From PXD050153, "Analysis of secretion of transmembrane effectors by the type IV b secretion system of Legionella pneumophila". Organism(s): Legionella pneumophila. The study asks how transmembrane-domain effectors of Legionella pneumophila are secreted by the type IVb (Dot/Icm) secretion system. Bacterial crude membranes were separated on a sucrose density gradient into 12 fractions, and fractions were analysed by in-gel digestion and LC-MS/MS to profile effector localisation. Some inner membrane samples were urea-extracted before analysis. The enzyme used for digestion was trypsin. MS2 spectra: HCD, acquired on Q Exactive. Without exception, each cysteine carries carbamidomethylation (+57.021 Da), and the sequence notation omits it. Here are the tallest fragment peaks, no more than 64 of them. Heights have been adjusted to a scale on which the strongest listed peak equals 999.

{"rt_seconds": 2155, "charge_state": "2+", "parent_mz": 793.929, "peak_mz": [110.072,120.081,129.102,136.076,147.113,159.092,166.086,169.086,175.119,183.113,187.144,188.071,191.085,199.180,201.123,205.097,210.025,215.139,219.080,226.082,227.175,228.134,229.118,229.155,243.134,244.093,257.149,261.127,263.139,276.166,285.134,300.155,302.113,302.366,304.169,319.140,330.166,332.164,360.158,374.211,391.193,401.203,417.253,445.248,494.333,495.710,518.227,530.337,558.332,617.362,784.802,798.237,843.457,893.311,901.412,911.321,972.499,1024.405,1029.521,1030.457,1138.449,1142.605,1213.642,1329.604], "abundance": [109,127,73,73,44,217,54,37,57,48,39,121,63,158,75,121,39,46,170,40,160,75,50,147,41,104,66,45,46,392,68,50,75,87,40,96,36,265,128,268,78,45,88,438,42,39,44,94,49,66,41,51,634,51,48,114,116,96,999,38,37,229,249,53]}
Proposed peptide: LLM[Oxidation]AIGEPELIDTR [0.99]
Modifications: oxidation on M3
Elemental formula: C69H119N17O23S
Monoisotopic mass: 1585.8385 Da
Matched intensity: 65%
Bond coverage: 10 of 13
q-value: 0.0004
Order taken from the database: P8-E9
Peak labels: y1 (175.119), internal M[Oxidation]A-CO (191.085), a2 (199.180), internal ID-CO (201.123), internal EL-CO (215.139), internal M[Oxidation]A (219.080), b2 (227.175), internal ID (229.118), internal EL (243.134), internal LM[Oxidation] (261.127), y2 (276.166), internal IGE (300.155), internal IDT (330.166), internal LM[Oxidation]A (332.164), b3 (374.211), y3 (391.193), a4 (417.253), b4 (445.248), b5-CH4SO (494.333), a5 (530.337), b5 (558.332), y5 (617.362), y7 (843.457), y8 (972.499), y9 (1029.521), y10 (1142.605), y11 (1213.642)